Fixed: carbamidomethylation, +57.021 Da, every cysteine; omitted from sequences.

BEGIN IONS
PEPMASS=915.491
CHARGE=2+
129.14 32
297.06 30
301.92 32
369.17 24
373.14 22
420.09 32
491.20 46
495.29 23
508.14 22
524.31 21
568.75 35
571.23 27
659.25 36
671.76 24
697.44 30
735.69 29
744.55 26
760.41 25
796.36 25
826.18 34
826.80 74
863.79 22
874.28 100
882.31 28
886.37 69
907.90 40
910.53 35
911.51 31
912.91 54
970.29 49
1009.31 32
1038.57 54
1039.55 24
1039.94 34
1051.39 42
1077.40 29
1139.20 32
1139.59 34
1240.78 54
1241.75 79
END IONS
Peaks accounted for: 910.53 [y8], 1038.57 [y10], 1139.59 [y11], 1240.78 [y12], 420.09 [b3], 491.20 [b4], 796.36 [y7-NH3], 1039.55 [y10 13C]
Candidate peptides:
#1 MCQAVTTAGPIAIVNKR | fairly confident
Bond coverage: 6 of 16 | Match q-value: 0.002 | Protein: Transketolase-like (Tery_0721, Q118C1) | Residues: 242-258 | Measured neutral mass: 1828.967 Da | Order taken from the database: M1-Q3, A8-G9, P10-R17

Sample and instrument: Taxonomy: Trichodesmium erythraeum IMS101. Trichodesmium erythraeum IMS101 was grown under replete, iron-limited, phosphorus-limited and Fe/P co-limited conditions. Cell lines had been selected under 380 or 750 ppm CO2 for about 7 years. The study compares label-free proteomes across nutrient and CO2 treatments with three biological replicates each. Experimental condition: strain: IMS101. Peptides were generated by digestion with trypsin. Run on Orbitrap Fusion. MS2 resolution: low (0.5 m/z tolerance).